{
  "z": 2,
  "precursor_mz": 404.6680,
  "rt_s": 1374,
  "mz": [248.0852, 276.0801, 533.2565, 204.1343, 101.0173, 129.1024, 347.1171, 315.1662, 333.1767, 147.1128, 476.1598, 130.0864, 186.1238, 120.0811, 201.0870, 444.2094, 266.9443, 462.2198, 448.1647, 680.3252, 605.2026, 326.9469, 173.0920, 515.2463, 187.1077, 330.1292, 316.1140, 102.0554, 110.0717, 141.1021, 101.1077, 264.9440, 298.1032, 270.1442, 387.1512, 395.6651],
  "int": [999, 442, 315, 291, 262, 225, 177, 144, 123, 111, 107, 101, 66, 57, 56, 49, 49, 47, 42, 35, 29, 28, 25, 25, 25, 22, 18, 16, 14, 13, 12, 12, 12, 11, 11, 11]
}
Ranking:
1. GSSDEEGK (almost certain)
PTMs: none
Monoisotopic mass: 807.3246 Da
Explained intensity: 40%
Bonds covered: 4 of 7
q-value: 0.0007
Protein: Hepatoma-derived growth factor (HDGF, P51858)
Organism: Homo sapiens
Specificity: one end was not made by the enzyme
Labelled peaks: imm. K 101.1077, imm. E 102.0554, y1-H2O+ 129.1024, y1-NH3+ 130.0864, y1+ 147.1128, y2-H2O+ 186.1238, y2-NH3+ 187.1077, y2+ 204.1343, int EEG-H2O 298.1032, y3-H2O+ 315.1662, int EEG 316.1140, y3+ 333.1767, b4+ 347.1171, parent-H2O++ 395.6651, y4-H2O+ 444.2094, a5+ 448.1647, y4+ 462.2198, b5+ 476.1598, b6+ 605.2026

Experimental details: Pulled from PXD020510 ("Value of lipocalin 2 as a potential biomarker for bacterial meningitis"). Sample from Homo sapiens. Sample conditions: material: cerebrospinal fluid. Protein cleavage by trypsin. Instrument of acquisition: Q Exactive HF.